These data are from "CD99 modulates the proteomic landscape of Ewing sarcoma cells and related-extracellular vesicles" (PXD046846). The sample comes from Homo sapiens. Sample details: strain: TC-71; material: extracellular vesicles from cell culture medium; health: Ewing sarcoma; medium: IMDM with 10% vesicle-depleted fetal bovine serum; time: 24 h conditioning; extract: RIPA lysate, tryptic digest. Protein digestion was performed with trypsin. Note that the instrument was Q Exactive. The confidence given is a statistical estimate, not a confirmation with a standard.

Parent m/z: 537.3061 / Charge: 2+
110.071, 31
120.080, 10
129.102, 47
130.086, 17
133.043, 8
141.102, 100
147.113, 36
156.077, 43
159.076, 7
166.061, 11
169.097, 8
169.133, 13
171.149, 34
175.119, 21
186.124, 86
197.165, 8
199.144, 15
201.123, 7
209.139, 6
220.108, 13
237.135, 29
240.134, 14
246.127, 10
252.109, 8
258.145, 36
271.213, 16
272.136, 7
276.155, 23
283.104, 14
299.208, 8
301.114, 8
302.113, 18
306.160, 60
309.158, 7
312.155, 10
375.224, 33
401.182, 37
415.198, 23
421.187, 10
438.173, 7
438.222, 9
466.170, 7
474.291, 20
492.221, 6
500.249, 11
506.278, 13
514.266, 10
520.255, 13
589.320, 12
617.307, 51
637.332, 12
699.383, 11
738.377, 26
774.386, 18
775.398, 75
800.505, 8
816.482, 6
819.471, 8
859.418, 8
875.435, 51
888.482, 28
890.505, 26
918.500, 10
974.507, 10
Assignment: [+57.0215]-KIWDVVEK (likely) / K[+57.0215]IWDVVEK (unlikely)
Positional isomers that this scan does not fully resolve.
Neutral mass: 1072.598 Da
Identified fragments for the first candidate:
* 129.102 = y1-H2O
* 130.086 = y1-NH3
* 147.113 = y1
* 186.124 = b1
* 258.145 = y2-H2O
* 271.213 = a2
* 276.155 = y2
* 299.208 = b2
* 375.224 = y3
* 401.182 = int(WDV)
* 415.198 = int(IWD)
* 474.291 = y4
* 500.249 = int(WDVV)
* 514.266 = int(IWDV)
* 589.320 = y5
* 699.383 = b5
* 775.398 = y6
* 888.482 = y7